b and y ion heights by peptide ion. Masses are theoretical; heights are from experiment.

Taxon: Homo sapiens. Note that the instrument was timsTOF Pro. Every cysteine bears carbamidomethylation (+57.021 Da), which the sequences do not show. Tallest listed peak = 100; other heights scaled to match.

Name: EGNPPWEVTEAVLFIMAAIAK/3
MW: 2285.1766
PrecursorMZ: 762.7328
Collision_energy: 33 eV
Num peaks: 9
301.114 9 b(3)
473.308 72 y(5)
604.349 73 y(6)
717.433 75 y(7)
864.501 98 y(8)
945.016 66 y(17)^2+
977.585 57 y(9)
993.542 100 y(18)^2+
1210.537 86 b(11)

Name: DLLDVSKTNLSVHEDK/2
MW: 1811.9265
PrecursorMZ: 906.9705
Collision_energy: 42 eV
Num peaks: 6
643.330 80 b(6)
714.342 31 y(6)
827.426 36 y(7)
986.515 100 b(9)
1042.516 34 y(9)
1099.599 44 b(10)

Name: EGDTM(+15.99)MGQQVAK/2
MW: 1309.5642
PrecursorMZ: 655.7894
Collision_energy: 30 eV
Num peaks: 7
302.098 67 b(3)
403.146 100 b(4)
445.277 78 y(4)
550.181 84 b(5)
630.357 35 y(6)
761.397 49 y(7)
1009.481 79 y(9)

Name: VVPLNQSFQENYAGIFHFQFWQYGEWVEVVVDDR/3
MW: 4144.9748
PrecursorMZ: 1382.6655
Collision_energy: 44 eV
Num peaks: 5
651.382 100 b(6)
831.421 70 y(7)
930.489 77 y(8)
1243.582 77 y(19)^2+
1593.754 39 y(13)

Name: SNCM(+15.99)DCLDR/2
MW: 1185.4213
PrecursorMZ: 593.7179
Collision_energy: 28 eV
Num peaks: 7
403.230 93 y(3)
509.148 28 b(4)
563.261 21 y(4)
624.175 100 b(5)
678.288 56 y(5)
825.323 80 y(6)
985.354 44 y(7)